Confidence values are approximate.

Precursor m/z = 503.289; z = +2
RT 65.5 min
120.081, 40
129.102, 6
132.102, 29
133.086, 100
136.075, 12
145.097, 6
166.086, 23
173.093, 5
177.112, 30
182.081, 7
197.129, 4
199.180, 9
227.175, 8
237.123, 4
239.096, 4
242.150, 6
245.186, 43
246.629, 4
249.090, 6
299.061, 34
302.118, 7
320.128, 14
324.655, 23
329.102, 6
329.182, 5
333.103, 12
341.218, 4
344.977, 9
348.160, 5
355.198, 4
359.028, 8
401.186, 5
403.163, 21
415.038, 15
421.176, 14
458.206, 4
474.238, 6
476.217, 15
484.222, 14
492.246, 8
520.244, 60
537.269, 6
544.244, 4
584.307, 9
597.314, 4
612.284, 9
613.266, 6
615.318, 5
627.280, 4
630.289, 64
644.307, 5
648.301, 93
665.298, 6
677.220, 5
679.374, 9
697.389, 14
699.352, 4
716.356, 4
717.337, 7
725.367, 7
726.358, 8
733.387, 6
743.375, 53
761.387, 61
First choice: TAM[Oxidation]TVQILL, 99%
Elemental formula: C44H80N10O14S; Calculated mass: 1004.5576 Da; Explained intensity: 54%; Bonds covered: 7 of 8; Species: Homo sapiens; Neutral mass: 1004.563 Da; Residues whose order the peaks leave open: T1-A2
Labelled peaks:
* 648.301 = b6
* 630.289 = b6-H2O
* 761.387 = b7
* 520.244 = b5
* 743.375 = b7-H2O
* 245.186 = y2
* 132.102 = y1
* 403.163 = b4-H2O
* 476.217 = int(M[Oxidation]TVQ)
* 421.176 = b4
* 697.389 = b7-CH4SO
* 320.128 = b3
* 584.307 = b6-CH4SO
* 492.246 = a5
* 227.175 = y2-H2O
* 302.118 = b3-H2O
* 733.387 = a7
* 242.150 = int(QI)
* 145.097 = a2
* 249.090 = int(M[Oxidation]T)
* 173.093 = b2
* 329.182 = int(TVQ)
* 348.160 = int(M[Oxidation]TV)
* 341.218 = int(VQI)

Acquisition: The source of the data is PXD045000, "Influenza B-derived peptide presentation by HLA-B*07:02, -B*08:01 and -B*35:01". This one is from Homo sapiens. Experimental condition: strain: C1R.B*35:01; material: B-lymphoblastoid cells; genotype: transfected with HLA-B*35:01; treatment: uninfected; extract: HLA class I peptides immunopurified with W6/32 antibody; fraction: pool 6. The peptides were measured without protease digestion. Mass spectrometer: Q Exactive.